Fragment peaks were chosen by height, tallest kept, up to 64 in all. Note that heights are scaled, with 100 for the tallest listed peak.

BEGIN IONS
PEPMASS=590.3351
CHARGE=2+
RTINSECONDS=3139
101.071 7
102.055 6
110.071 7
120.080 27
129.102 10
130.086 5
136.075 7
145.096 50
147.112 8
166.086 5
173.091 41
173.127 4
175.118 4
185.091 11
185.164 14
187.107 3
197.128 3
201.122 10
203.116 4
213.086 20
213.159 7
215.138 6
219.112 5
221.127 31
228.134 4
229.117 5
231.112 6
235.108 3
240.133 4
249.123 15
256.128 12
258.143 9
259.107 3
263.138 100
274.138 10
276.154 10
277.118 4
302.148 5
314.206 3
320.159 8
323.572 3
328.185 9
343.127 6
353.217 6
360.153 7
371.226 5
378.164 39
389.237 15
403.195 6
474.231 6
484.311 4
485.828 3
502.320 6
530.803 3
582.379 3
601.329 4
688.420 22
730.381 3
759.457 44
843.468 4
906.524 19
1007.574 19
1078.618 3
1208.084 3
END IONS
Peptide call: TATFAVSILEK
ID confidence: 99%
Modified residues: none; Molecular formula: C54H90N12O17; Monoisotopic mass: 1178.6547 Da; Precursor error: +0.8 ppm; Matched intensity: 58%; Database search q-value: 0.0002; From protein: RNA helicase (LOC116293930, A0A6P8HNP3); Precursor neutral mass: 1178.656 Da; Stretches of unproven order: V6-S7
Ions assigned:
147.112	y1 +K
276.154	y2 +E
389.237	y3 +L
502.320	y4 +I
688.420	y6 +VS
759.457	y7 +A
906.524	y8 +F
1007.574	y9 +T
1078.618	y10 +A
173.091	b2 +TA
274.138	b3 +T
129.102	y1-H2O
130.086	y1-NH3
258.143	y2-H2O
371.226	y3-H2O
484.311	y4-H2O
530.803	y10-H2O²⁺
256.128	b3-H2O
403.195	b4-H2O
474.231	b5-H2O
145.096	a2
173.127	internal-SI-CO
187.107	internal-VS
201.122	internal-SI
219.112	internal-FA
221.127	internal-TF-CO
231.112	internal-TF-H2O
249.123	internal-TF
302.148	internal-ATF-H2O
314.206	internal-SIL
320.159	internal-ATF
102.055	immonium E
120.080	immonium F

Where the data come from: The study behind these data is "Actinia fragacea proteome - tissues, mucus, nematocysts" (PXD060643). Material from Actinia fragacea was analysed. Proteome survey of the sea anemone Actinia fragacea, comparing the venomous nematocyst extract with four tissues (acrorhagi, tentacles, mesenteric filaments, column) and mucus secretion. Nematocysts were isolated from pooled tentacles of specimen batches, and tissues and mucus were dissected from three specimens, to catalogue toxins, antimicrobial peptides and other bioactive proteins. Cleaved with trypsin. Instrument | Q Exactive HF.